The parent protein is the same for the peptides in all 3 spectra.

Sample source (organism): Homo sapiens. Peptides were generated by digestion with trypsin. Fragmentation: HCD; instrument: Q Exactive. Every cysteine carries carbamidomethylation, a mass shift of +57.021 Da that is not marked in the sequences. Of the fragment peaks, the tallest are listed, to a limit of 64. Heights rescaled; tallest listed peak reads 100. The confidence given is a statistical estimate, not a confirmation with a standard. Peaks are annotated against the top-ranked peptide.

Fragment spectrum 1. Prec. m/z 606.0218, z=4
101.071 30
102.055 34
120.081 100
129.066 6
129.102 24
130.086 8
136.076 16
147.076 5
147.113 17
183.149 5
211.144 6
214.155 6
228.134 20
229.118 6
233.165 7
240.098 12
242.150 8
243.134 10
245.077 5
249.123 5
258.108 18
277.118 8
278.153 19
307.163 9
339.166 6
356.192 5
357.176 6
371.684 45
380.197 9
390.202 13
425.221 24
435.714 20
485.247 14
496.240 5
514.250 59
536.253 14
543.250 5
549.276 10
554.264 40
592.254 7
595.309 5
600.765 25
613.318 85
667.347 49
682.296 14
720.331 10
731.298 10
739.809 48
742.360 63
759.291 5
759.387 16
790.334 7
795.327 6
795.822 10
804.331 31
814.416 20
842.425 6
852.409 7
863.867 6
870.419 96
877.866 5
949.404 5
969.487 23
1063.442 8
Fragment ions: 147.11 -> y1, 278.15 -> y2, 425.22 -> y3, 554.26 -> y4, 667.35 -> y5, 814.42 -> y6, 759.29 -> b7, 543.25 -> b10 2+, 600.77 -> b11 2+, 682.30 -> b12 2+, 739.81 -> b13 2+, 804.33 -> b14 2+, 877.87 -> b15 2+, 129.10 -> y1-H2O, 130.09 -> y1-NH3, 536.25 -> y4-H2O, 592.25 -> b11-NH3 2+, 731.30 -> b13-NH3 2+, 795.33 -> b14-H2O 2+, 795.82 -> b14-NH3 2+, 390.20 -> int(EFL), 102.06 -> immonium E, 120.08 -> immonium F, 136.08 -> immonium Y
Possible identities:
1. DGDKNNDGRIDYDEFLEFMK [high, 99%]

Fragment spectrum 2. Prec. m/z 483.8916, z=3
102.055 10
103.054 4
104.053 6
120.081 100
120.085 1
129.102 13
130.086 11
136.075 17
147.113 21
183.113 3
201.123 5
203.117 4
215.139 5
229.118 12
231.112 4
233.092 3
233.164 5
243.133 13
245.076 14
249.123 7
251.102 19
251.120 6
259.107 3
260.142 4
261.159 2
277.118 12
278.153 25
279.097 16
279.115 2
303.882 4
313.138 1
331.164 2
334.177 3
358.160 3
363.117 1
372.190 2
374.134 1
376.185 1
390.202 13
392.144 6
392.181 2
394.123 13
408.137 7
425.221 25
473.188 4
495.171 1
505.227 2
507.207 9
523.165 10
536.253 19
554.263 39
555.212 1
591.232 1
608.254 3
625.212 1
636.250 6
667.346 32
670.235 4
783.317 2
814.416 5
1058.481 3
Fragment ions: 147.11 -> y1, 278.15 -> y2, 425.22 -> y3, 554.26 -> y4, 667.35 -> y5, 334.18 -> y5 2+, 814.42 -> y6, 1058.48 -> y8, 229.12 -> b2, 392.18 -> b3, 507.21 -> b4, 636.25 -> b5, 783.32 -> b6, 129.10 -> y1-H2O, 130.09 -> y1-NH3, 260.14 -> y2-H2O, 536.25 -> y4-H2O, 201.12 -> a2, 608.25 -> a5, 215.14 -> int(LE-CO), 233.16 -> int(FL-CO), 243.13 -> int(LE), 245.08 -> int(DE), 249.12 -> int(EF-CO), 251.10 -> int(DY-CO), 251.12 -> int(FM-CO), 259.11 -> int(EF-H2O), 261.16 -> int(FL), 277.12 -> int(EF), 279.10 -> int(DY), 279.12 -> int(FM), 372.19 -> int(EFL-H2O), 374.13 -> int(DEF-H2O), 390.20 -> int(EFL), 392.14 -> int(DEF), 394.12 -> int(DYD), 408.14 -> int(YDE), 505.23 -> int(DEFL), 523.17 -> int(DYDE), 102.06 -> immonium E, 104.05 -> immonium M, 120.08 -> immonium F, 136.08 -> immonium Y
Possible identities:
1. IDYDEFLEFMK [high, 99%]

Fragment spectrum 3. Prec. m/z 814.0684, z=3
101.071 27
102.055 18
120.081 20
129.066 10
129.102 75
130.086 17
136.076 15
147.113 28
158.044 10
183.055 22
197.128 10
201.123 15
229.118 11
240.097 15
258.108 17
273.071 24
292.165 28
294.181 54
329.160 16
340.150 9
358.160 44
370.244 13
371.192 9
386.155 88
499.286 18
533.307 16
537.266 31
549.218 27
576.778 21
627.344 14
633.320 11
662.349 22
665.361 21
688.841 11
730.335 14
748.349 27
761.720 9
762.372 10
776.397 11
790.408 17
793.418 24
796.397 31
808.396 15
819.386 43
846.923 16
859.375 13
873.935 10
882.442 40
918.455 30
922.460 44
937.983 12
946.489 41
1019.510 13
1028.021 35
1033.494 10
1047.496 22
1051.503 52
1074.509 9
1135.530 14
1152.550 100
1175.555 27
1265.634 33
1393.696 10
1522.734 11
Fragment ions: 147.11 -> y1, 294.18 -> y2, 537.27 -> y4, 665.36 -> y5, 793.42 -> y6, 922.46 -> y7, 1051.50 -> y8, 1152.55 -> y9, 576.78 -> y9 2+, 1265.63 -> y10, 633.32 -> y10 2+, 1393.70 -> y11, 1522.73 -> y12, 846.92 -> y14 2+, 882.44 -> y15 2+, 946.49 -> y16 2+, 1028.02 -> y17 2+, 761.72 -> y19 3+, 158.04 -> b1, 273.07 -> b2, 386.16 -> b3, 549.22 -> b4, 748.35 -> b6, 819.39 -> b7, 918.46 -> b8, 1047.50 -> b9, 1175.56 -> b10, 129.10 -> y1-H2O, 130.09 -> y1-NH3, 776.40 -> y6-NH3, 1033.49 -> y8-H2O, 1135.53 -> y9-NH3, 688.84 -> y11-NH3 2+, 873.94 -> y15-NH3 2+, 937.98 -> y16-NH3 2+, 1019.51 -> y17-NH3 2+, 730.34 -> b6-H2O, 358.16 -> a3, 808.40 -> prec-NH3 3+, 201.12 -> int(DI-CO), 229.12 -> int(DI), 240.10 -> int(EQ-H2O), 258.11 -> int(EQ), 292.17 -> int(YK), 370.24 -> int(KAAV), 371.19 -> int(EQL), 101.07 -> immonium Q, 102.06 -> immonium E, 120.08 -> immonium F, 136.08 -> immonium Y
Possible identities:
1. (ac)-DDIYKAAVEQLTEEQKNEFK [high, 99%]

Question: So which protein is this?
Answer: Troponin C, slow skeletal and cardiac muscles (TNNC1, P63316).

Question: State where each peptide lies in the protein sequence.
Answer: DDIYKAAVEQLTEEQKNEFK (2-21), DGDKNNDGRIDYDEFLEFMK (139-158), IDYDEFLEFMK (148-158).

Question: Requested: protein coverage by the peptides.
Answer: The peptides include 40 of the 161 residues of the protein (25%).